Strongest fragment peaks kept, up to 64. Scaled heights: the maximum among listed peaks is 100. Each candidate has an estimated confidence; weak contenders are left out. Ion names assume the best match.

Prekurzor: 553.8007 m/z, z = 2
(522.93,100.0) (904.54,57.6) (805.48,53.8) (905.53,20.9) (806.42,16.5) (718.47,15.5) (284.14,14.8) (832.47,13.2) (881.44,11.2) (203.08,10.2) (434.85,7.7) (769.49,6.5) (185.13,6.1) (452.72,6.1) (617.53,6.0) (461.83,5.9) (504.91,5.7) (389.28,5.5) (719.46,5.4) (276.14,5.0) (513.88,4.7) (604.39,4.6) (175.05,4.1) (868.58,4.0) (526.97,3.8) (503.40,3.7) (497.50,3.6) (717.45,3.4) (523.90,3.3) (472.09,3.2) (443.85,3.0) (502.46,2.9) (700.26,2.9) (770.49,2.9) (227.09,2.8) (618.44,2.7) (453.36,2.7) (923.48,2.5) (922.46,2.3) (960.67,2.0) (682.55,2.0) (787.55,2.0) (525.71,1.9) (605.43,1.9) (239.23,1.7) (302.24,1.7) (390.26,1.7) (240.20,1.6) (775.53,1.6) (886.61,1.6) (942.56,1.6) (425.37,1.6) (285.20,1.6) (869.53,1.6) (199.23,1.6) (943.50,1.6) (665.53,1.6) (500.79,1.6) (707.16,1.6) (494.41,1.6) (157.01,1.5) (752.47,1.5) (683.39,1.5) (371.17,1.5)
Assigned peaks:
904.54,y8
805.48,y7
905.53,y8 isotope
806.42,y7 isotope
718.47,y6
284.14,b3-H2O
203.08,b2
185.13,b2-H2O
617.53,y5
719.46,y6 isotope
276.14,y2
175.05,a2
503.40,y9²⁺
502.46,y4
618.44,y5 isotope
Suggested sequence: TTVSTDILEK
Conf.: high
Mods: none
Elemental formula: C47H83N11O19
Theoretical neutral mass: 1105.5867 Da
Mass error: +0.2 ppm
Matched intensity: 47%
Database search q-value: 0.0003
Protein match: Oligopeptide transport system permease protein (oppC, Q600F5)
Species: Mesomycoplasma hyopneumoniae
Precursor neutral mass: 1105.587 Da

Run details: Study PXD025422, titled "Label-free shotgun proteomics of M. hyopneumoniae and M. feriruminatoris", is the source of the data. Species listed for the study: Mesomycoplasma hyopneumoniae 232 and Mycoplasma feriruminatoris. Enzyme used for proteolysis: trypsin. Fragmentation by CID; spectra measured on LTQ Orbitrap Velos. Expect fragment mass errors of up to 0.5 m/z.